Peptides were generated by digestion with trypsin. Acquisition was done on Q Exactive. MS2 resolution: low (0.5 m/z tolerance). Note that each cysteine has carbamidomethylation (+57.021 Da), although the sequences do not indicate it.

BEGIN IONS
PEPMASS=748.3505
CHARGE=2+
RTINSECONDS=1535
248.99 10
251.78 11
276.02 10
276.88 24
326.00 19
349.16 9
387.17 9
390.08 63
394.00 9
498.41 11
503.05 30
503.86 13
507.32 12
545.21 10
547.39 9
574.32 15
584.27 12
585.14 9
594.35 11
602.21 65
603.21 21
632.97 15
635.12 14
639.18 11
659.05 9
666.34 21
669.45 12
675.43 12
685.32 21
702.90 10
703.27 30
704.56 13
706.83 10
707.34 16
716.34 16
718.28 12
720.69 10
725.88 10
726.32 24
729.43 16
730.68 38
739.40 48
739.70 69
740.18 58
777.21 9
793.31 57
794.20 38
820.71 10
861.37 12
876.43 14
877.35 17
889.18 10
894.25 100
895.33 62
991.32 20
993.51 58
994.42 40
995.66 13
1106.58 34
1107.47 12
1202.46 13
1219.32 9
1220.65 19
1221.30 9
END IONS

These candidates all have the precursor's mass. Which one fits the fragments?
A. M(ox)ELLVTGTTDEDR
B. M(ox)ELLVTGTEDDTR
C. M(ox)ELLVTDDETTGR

It is B, M(ox)ELLVTGTEDDTR. Looking at matched b and y ions, we get 12 for A, 14 for B and 10 for C.

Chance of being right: 99%
Identified fragments: {"276.02": "y2 +TR", "635.12": "y5 +EDD", "793.31": "y7 +GT", "894.25": "y8 +T", "993.51": "y9 +V", "1106.58": "y10 +L", "276.88": "b2 +M(ox)E", "390.08": "b3 +L", "503.05": "b4 +L", "602.21": "b5 +V", "703.27": "b6 +T", "861.37": "b8 +GT", "584.27": "b5-18", "685.32": "b6-18", "248.99": "a2", "574.32": "a5", "1202.46": "b11-18 or y11-17", "739.40": "p-18^2+", "740.18": "p-17^2+", "503.86": "b4 M+1", "603.21": "b5 M+1", "895.33": "y8 M+1", "994.42": "y9 M+1", "1107.47": "y10 M+1"}